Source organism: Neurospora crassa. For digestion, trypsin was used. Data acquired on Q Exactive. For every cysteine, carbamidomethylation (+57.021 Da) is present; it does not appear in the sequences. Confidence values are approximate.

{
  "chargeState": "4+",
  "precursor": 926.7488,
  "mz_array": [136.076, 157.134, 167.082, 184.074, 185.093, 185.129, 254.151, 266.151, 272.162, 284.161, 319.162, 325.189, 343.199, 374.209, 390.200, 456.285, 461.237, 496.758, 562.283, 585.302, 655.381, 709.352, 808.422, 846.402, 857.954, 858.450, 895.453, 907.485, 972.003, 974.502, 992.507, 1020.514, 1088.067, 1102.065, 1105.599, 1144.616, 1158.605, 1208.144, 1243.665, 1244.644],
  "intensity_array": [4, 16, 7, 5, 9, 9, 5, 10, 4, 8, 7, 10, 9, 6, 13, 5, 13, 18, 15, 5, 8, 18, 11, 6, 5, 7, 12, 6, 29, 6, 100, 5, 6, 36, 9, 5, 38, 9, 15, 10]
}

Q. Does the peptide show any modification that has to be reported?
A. No, none.

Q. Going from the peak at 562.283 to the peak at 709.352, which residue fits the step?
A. Peak-to-peak difference 147.069; matches phenylalanine (F), residue mass 147.068.

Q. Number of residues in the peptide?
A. Peptide length = 36 residues.

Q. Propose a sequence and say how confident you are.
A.
1. ALSAIQAIAQHSEVSAHVEPYLVALLPSVFTAAGDK, probability 99%

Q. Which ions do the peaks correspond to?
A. 136.076 is Y immonium; 157.134 is a2; 167.082 is internal PS-H2O; 185.093 is internal PS; 185.129 is b2; 254.151 is b3-H2O; 266.151 is internal PSV-H2O; 272.162 is b3; 284.161 is internal PSV; 319.162 is y3; 325.189 is b4-H2O; 343.199 is b4; 374.209 is internal PYL; 390.200 is y4; 456.285 is b5; 461.237 is y5; 496.758 is y10++; 562.283 is y6; 655.381 is b7; 709.352 is y7; 808.422 is y8; 857.954 is b17++; 858.450 is b17++ isotope; 895.453 is y9; 907.485 is b18++; 972.003 is b19++; 974.502 is y10-H2O; 992.507 is y10; 1102.065 is b21++; 1105.599 is y11; 1158.605 is b22++; 1208.144 is b23++; 1243.665 is b24++